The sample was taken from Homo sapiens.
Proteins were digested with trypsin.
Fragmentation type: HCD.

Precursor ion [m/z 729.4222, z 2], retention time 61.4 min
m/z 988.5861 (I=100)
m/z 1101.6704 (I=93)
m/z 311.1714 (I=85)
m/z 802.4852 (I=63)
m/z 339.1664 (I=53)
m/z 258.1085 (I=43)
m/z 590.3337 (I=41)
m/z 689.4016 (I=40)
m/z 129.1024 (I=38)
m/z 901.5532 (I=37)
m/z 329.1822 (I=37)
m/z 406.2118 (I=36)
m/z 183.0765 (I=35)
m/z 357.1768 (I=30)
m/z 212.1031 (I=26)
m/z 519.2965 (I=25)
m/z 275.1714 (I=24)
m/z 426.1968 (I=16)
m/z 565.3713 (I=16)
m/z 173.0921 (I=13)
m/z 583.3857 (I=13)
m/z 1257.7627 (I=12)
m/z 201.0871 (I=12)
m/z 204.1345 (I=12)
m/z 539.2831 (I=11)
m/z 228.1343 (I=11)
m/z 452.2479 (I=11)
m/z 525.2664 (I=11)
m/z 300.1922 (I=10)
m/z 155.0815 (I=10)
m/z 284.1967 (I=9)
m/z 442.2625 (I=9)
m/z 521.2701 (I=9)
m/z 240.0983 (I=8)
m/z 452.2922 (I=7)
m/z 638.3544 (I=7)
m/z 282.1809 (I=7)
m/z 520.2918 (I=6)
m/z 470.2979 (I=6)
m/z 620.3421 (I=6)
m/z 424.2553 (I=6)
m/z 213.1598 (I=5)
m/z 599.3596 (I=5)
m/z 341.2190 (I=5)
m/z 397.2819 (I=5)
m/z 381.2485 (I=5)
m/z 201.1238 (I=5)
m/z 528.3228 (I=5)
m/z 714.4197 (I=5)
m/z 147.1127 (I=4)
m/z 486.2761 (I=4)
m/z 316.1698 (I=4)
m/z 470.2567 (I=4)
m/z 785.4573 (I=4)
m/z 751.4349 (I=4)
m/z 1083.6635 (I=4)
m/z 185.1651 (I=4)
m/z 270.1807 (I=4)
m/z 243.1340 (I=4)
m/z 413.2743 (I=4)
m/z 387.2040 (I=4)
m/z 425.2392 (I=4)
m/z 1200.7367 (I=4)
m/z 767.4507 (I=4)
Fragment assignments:
ion	m/z
y1-H2O	129.1024
y1	147.1127
a2	173.0921
b2-H2O	183.0765
internal VL-CO	185.1651
b2	201.0871
internal LS	201.1238
y2	204.1345
internal VL	213.1598
internal AGV	228.1343
b3-H2O	240.0983
b3	258.1085
internal GVL	270.1807
y3	275.1714
internal VLS-H2O	282.1809
internal LVA	284.1967
internal VLS	300.1922
internal ALM	316.1698
a4	329.1822
b4-H2O	339.1664
internal AGVL	341.2190
b4	357.1768
internal ALMA	387.2040
internal LVAL	397.2819
y4	406.2118
internal LSVL	413.2743
a5	442.2625
b5-H2O	452.2479
b5	470.2567
y5	519.2965
b6-H2O	539.2831
y6	590.3337
b7-H2O	638.3544
y7	689.4016
b8-H2O	751.4349
y8-NH3	785.4573
y8	802.4852
y9	901.5532
y10	988.5861
y11-H2O	1083.6635
y11	1101.6704
y12	1200.7367
y13	1257.7627
Interpretation: EAGVLSVLVALMAGK, 99%
Precursor error: -1.7 ppm; Intensity explained: 78%; From protein: Copper-transporting ATPase 2 (ATP7B, P35670); Location: 513-527; Protein's organism: Homo sapiens; Order not fixed by the main ion series: E1-A2